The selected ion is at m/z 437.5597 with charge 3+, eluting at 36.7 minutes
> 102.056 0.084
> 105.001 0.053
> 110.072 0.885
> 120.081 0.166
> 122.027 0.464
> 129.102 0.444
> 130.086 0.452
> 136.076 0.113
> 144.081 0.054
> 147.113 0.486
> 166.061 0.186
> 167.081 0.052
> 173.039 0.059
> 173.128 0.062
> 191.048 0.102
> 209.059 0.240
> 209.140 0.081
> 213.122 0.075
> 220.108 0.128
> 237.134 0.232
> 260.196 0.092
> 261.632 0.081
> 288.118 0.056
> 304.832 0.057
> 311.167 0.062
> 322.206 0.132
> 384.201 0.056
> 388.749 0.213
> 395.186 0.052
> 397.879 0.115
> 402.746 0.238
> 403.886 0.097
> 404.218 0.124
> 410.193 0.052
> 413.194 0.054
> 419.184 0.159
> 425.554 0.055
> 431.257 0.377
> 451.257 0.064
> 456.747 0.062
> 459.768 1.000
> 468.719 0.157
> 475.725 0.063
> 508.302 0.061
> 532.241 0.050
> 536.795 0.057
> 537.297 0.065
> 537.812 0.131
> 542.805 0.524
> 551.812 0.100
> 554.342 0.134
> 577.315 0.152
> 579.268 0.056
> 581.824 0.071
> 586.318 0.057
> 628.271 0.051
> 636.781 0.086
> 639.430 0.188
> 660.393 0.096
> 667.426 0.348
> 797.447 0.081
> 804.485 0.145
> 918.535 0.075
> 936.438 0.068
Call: RVLGQLHGGPSSC
Reliability: confident, 99%
Mods: none | Chemical formula: C54H91N19O17S | Intensity explained: 49% | Bonds covered: 7 of 12 | Specificity: one end was not made by the enzyme | Order taken from the database: R1-Q5, P10-S11
Peaks accounted for: 459.77 [b9^2]; 110.07 [imm(H)]; 542.81 [b11-H2O^2]; 122.03 [y1]; 431.26 [b8^2]; 667.43 [b6]; 209.06 [y2]; 402.75 [b7^2]; 639.43 [a6]; 120.08 [b2-NH3^2]; 804.49 [b7]; 554.34 [b5]; 191.05 [y2-H2O]; 551.81 [b11^2]; 918.54 [b9]; 451.26 [b9-NH3^2]; 586.32 [b12-H2O^2]

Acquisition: The sample was taken from Mus musculus. The peptides come from proteins digested with trypsin. The mass spectrometer used was Q Exactive HF, with HCD as the fragmentation method.